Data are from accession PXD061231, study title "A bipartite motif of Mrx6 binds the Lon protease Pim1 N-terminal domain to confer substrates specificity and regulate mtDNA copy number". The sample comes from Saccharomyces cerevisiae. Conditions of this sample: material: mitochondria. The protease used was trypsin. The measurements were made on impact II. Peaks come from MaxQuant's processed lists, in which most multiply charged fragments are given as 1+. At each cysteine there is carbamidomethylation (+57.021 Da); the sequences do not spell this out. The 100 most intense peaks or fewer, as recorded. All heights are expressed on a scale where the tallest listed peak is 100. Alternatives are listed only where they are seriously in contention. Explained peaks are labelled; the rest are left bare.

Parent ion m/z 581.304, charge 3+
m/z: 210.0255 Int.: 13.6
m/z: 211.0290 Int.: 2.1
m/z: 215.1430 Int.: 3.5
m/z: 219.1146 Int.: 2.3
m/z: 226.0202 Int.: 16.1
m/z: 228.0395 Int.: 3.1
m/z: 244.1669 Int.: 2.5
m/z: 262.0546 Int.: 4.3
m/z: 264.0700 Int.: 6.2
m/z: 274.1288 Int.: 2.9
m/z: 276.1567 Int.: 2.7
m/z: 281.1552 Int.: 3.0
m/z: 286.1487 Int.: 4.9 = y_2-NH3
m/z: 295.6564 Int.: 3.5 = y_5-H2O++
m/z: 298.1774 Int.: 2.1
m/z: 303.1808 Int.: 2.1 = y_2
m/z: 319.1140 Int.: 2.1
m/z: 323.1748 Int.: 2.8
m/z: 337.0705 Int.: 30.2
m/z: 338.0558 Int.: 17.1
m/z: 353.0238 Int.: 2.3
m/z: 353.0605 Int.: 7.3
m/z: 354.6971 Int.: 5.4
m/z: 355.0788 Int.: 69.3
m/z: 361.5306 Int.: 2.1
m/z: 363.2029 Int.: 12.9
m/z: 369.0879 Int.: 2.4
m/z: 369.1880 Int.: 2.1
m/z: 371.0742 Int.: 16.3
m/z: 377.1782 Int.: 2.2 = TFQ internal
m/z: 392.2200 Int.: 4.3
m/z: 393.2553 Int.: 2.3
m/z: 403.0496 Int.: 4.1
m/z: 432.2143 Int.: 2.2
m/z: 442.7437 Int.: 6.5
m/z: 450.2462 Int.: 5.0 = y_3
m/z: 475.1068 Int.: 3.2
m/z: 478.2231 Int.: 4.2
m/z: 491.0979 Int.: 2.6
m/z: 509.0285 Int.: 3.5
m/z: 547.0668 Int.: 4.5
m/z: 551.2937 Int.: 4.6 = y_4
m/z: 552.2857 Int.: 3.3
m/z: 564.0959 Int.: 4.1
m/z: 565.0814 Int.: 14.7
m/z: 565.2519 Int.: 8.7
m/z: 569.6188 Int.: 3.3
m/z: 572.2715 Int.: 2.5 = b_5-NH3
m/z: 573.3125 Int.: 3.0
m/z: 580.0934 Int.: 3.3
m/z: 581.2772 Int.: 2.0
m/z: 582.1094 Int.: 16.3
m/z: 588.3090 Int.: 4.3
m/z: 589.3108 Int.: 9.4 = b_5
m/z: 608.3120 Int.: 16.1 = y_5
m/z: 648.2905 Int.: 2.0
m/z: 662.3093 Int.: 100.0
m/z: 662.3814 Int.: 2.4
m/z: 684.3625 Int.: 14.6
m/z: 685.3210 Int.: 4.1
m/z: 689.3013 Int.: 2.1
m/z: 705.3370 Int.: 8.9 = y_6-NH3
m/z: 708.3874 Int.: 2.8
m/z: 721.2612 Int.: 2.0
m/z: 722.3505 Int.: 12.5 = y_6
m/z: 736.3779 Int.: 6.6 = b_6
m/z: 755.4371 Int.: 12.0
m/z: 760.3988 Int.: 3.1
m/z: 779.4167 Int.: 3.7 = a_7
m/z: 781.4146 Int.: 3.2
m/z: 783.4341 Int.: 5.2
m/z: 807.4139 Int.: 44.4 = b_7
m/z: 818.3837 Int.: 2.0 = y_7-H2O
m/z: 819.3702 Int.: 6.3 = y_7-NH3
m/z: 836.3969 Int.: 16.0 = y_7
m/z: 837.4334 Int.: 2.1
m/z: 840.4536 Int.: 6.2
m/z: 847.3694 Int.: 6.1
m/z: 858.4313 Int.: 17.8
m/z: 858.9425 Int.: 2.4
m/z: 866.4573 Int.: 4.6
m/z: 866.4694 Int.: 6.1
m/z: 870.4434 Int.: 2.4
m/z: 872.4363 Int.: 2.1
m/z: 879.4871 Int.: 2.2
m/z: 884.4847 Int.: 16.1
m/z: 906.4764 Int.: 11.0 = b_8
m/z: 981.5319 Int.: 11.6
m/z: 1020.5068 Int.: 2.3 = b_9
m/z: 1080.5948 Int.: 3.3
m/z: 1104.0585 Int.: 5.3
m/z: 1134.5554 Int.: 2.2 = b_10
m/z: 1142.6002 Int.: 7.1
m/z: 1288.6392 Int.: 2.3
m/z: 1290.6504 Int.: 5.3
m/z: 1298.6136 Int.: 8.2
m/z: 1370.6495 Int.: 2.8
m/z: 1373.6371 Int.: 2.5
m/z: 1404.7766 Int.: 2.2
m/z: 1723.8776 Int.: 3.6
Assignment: YARPTFAVNNGTFQR (confidence 0.99)
Elemental formula: C78H116N24O22
From protein: Protein MSS18 (MSS18, P08593)
Position in protein: 49-63
Taxon: Saccharomyces cerevisiae